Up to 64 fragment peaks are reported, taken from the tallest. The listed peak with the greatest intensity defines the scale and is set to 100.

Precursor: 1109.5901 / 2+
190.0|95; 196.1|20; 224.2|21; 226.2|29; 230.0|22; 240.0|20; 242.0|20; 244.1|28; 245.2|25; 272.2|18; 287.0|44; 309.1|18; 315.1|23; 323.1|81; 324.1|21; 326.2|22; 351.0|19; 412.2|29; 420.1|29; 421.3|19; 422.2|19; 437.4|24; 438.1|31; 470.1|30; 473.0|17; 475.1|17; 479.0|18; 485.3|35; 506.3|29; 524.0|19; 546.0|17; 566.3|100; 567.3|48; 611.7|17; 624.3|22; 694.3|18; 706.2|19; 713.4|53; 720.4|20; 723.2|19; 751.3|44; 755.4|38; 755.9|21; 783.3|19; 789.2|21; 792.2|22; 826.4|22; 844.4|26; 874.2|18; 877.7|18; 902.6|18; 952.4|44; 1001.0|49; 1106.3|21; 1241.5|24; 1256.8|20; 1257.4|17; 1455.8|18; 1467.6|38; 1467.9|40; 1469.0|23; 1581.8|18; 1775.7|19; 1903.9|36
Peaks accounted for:
244.1,y2 +PK
566.3,y5 +PPK
713.4,y6 +F
826.4,y7 +I
1256.8,y11
1467.9,y14 +PGG
1903.9,y18
952.4,y18++
1001.0,y19++ +P
315.1,b2 +(+57.02)-C(+57.02)P
412.2,b3 +P
751.3,b6 +PEL
226.2,y2-H2O
190.0,a1
287.0,a2
723.2,a6
567.3,y5 M+1
1469.0,y14 M+1
Sequence: (+57.02)-C(+57.02)PPPELPGGPSVFIFPPKPK
Confidence: 0.40
Other possibilities: anything else (0.60)

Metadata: Protein digestion was performed with trypsin. The data were collected using HCD fragmentation. Fragments were measured at unit resolution, so match them within 0.5 m/z.